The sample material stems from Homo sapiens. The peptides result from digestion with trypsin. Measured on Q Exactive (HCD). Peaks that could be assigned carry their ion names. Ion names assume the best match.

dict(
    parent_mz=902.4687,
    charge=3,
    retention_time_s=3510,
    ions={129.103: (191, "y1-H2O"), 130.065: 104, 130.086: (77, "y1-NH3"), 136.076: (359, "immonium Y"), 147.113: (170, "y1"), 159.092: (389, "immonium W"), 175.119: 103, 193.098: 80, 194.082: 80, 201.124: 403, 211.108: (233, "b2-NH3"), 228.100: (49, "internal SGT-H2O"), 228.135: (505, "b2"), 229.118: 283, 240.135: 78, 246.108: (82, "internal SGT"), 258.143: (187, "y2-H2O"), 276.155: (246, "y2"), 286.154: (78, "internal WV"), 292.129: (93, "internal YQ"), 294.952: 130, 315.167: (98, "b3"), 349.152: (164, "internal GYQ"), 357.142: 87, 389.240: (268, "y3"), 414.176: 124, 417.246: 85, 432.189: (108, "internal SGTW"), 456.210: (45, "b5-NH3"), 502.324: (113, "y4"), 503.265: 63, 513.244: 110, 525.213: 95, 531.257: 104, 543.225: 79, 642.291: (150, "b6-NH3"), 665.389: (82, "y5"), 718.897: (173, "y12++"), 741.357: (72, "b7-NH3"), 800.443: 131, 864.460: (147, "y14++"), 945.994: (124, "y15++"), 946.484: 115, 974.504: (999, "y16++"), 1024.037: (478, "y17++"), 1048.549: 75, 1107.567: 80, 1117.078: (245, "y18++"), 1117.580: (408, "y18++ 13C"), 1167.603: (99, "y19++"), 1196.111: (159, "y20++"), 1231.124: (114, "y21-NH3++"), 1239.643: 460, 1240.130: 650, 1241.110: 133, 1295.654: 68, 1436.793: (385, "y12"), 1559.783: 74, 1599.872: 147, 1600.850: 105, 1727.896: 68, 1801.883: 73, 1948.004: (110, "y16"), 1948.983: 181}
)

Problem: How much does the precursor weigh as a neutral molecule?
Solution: 2704.384 Da, i.e. (m/z − 1.00728) × 3.

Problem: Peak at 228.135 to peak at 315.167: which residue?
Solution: That is a gap of 87.032, so it matches serine (S) (residue mass 87.032).

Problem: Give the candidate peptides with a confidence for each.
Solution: VQSGTWVGYQYPGYRGLQYLLEK
ID confidence: almost certain, 99%

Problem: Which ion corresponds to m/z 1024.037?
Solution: m/z 1024.037 is identified as y17++, representing the last 17 residues (VGYQYPGYRGLQYLLEK), charge 2+.

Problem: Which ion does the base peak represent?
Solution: Peak at m/z 974.504, assigned y16++: the last 16 residues (GYQYPGYRGLQYLLEK), charge 2+.

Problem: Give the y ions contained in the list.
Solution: y1, y2, y3, y4, y5, y12, y14, y15, y16, y17, y18, y19 and y20.